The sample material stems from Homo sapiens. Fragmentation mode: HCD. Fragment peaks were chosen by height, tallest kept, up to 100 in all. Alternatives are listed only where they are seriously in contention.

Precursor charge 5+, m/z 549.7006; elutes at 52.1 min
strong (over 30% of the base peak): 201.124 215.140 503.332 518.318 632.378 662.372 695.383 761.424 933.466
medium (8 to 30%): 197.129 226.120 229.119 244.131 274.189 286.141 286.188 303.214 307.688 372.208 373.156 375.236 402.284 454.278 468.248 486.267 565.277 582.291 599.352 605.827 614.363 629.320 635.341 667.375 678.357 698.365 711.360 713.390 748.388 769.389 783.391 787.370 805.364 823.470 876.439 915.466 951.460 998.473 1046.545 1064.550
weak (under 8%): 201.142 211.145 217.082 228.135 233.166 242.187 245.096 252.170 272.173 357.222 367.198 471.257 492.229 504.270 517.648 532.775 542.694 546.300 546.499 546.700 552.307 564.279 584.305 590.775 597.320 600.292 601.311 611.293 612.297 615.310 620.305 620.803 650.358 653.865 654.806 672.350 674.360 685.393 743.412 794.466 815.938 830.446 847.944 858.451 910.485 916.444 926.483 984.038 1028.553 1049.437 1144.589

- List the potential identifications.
  ELDKNLKPIKPM[+15.9949]QFLGDEETVRK
Probability correct: 99%

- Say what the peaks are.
  201.12 (internal TV) | 211.15 (internal PI) | 215.14 (a2) | 228.14 (internal NL) | 229.12 (internal LD) | 242.19 (internal LK) | 244.13 (internal DK) | 245.10 (internal PM[+15.9949]) | 252.17 (y4++) | 286.14 (internal LGD) | 286.19 (y2-NH3) | 303.21 (y2) | 307.69 (y5-H2O++) | 372.21 (y6-H2O++) | 373.16 (internal PM[+15.9949]Q) | 402.28 (y3) | 468.25 (b4-H2O) | 471.26 (internal LDKN) | 486.27 (b4) | 503.33 (y4) | 546.30 (p-NH3^5) | 546.50 (p-NH3^5 13C) | 546.70 (p-NH3^5 13C2) | 582.29 (b5-H2O) | 597.32 (y10++) | 600.29 (b5) | 614.36 (y5-H2O) | 632.38 (y5) | 635.34 (y16+++) | 685.39 (a6) | 695.38 (b6-H2O) | 713.39 (b6) | 743.41 (y6-H2O) | 761.42 (y6) | 783.39 (y13++) | 823.47 (b7-H2O) | 858.45 (y7-H2O) | 876.44 (y7) | 915.47 (y8-H2O) | 916.44 (y8-NH3) | 933.47 (y8) | 984.04 (b17-NH3++) | 1028.55 (y9-H2O) | 1046.55 (y9)

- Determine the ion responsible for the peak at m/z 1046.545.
  The signal at m/z 1046.545 corresponds to y9, namely the last 9 residues (LGDEETVRK), charge 1+.

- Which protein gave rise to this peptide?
  Phosphoglycerate mutase 1 (PGAM1, P18669), residues 219 to 241.

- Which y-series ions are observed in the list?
  y2, y3, y4, y5, y6, y7, y8, y9, y10, y13 and y16.